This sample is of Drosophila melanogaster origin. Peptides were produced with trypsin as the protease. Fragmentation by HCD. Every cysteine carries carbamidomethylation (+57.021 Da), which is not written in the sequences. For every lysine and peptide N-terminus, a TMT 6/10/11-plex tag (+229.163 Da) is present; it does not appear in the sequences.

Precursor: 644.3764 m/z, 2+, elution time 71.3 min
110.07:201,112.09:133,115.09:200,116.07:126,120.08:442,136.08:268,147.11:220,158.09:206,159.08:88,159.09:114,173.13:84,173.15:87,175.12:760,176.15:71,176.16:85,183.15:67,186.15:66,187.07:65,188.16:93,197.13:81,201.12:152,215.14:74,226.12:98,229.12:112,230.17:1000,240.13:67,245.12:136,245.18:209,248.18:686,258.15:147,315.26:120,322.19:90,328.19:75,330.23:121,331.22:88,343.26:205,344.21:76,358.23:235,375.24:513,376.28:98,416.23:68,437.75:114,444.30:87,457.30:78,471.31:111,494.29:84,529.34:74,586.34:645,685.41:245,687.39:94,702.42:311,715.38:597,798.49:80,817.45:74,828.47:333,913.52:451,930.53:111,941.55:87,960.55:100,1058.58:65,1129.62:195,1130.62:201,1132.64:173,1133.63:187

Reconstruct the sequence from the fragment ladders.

Precursor m/z 644.3764 at 2+ works out to 1286.738 Da neutral mass.

Series: y; read from: C-terminus; start: water plus a proton (19.018):
y1 175.12: +156.10 = R
y3 375.24: +200.12 = tentatively L/I + S, or T + V, order unknown
y? 702.42: +327.18 = an open gap
y? 817.45: +115.03 = D
y? 930.53: +113.08 = L/I
Last y -> MH+ (whole peptide): 357.22 = Q with the terminal +229.16

Starting from a proton (1.007), the b series reads from the N-terminus:
b1 358.23: +357.22 = Q with the terminal +229.16
b2 471.31: +113.08 = L/I
b3 586.34: +115.03 = D
b4 685.41: +99.07 = V
b5 798.49: +113.08 = L/I
b6 913.52: +115.03 = D
Going from the last b ion to the whole peptide (MH+ minus water): 356.21 = an open gap

What the steps support is QLDVLD{200.12}R; they leave the rest open. Mass does not tell L from I, so L stands for either.

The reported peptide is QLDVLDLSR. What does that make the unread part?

200.12: LS, 200.116 by calculation
Calculated mass 1286.740 Da; observed 1286.738 Da.

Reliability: near certain
Peak identities: Imm-R-NH3 at 112.09, y1-NH3 at 158.09, y1 at 175.12, intact tag at 230.17, y2-NH3 at 245.12, internal-LDV at 328.19, a1 at 330.23, b1 at 358.23, y3 at 375.24, b2 at 471.31, b3 at 586.34, b4 at 685.41, y6 at 702.42, b5 at 798.49, y7 at 817.45, b6 at 913.52, y8 at 930.53